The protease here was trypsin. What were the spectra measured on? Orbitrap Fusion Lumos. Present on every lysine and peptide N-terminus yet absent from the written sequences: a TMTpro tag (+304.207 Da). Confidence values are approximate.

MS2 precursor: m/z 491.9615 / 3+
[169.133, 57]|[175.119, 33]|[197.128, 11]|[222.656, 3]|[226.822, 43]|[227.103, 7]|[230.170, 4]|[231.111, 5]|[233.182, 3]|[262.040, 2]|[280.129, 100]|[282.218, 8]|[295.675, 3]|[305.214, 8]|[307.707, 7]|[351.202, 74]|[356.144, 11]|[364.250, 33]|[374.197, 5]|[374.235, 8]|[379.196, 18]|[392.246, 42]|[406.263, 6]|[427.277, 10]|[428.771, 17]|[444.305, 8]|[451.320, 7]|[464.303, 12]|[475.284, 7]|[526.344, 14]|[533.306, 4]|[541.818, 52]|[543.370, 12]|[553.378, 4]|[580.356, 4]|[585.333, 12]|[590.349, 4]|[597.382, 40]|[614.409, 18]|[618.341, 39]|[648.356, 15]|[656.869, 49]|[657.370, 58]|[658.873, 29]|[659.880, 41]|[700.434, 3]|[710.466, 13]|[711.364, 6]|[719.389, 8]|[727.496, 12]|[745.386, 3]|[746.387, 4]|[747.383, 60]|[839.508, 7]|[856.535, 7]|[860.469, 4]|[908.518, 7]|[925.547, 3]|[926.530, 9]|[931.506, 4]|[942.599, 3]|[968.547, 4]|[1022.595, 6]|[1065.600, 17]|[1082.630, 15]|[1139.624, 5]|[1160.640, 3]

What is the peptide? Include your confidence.
SPEEIAVLRR 99%

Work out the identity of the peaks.
175.12: y_1 | 222.66: y_3^2 | 227.10: internal-PE | 305.21: cleaved tag | 307.71: y_5^2 | 356.14: internal-PEE | 364.25: y_6^2 | 392.25: b_1 | 427.28: y_3-NH3 | 428.77: y_7^2 | 444.31: y_3 | 526.34: y_4-NH3 | 533.31: y_9-NH3^2 | 541.82: y_9^2 | 543.37: y_4 | 590.35: a_3 | 597.38: y_5-NH3 | 614.41: y_5 | 618.34: b_3 | 710.47: y_6-NH3 | 719.39: a_4 | 727.50: y_6 | 747.38: b_4 | 839.51: y_7-NH3 | 856.54: y_7 | 860.47: b_5 | 931.51: b_6 | 968.55: y_8-NH3 | 1065.60: y_9-NH3 | 1082.63: y_9

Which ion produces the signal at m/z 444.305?
The peak at m/z 444.305 comes from y_3, that is, the last 3 residues (LRR), charge 1+.

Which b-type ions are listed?
b1, b3, b4, b5 and b6.